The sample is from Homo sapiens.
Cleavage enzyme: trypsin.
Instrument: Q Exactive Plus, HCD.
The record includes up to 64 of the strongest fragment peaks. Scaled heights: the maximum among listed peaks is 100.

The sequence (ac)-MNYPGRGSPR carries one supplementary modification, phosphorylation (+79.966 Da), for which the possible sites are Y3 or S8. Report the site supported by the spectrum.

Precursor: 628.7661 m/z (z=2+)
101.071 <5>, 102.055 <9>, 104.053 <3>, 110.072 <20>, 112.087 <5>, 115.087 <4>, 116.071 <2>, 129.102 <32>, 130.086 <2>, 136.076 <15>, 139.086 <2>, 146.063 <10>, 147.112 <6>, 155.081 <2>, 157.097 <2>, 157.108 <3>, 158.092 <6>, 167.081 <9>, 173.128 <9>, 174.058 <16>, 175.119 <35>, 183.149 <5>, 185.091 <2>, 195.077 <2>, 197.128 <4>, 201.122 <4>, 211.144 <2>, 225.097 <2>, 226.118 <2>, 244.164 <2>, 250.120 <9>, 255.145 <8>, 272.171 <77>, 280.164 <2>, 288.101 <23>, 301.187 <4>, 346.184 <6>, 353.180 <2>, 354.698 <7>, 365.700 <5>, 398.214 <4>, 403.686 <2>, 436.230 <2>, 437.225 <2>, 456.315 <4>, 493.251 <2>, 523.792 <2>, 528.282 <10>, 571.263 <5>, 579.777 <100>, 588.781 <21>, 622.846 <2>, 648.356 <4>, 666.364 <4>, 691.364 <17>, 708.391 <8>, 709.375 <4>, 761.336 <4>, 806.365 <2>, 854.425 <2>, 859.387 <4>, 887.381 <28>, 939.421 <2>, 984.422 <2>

Localized to S8: (ac)-MNYPGRGS(ph)PR. Agreement with y7^2+ at 403.686, b6 at 761.336 and y7 at 806.365 is found for S8 but not for Y3.

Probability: 0.99
Labelled peaks: 104.05 (immonium M), 112.09 (immonium R-17), 136.08 (immonium Y), 146.06 (a1), 155.08 (PG internal), 157.11 (y1-18), 158.09 (y1-17), 174.06 (b1), 175.12 (y1), 255.15 (y2-17), 272.17 (y2), 288.10 (b2), 354.70 (y7-98^2+), 398.21 (y4-98), 403.69 (y7^2+), 436.23 (y8-98^2+), 493.25 (y9-98^2+), 579.78 (p-98^2+), 708.39 (y7-98), 761.34 (b6), 806.37 (y7), 887.38 (b8-98)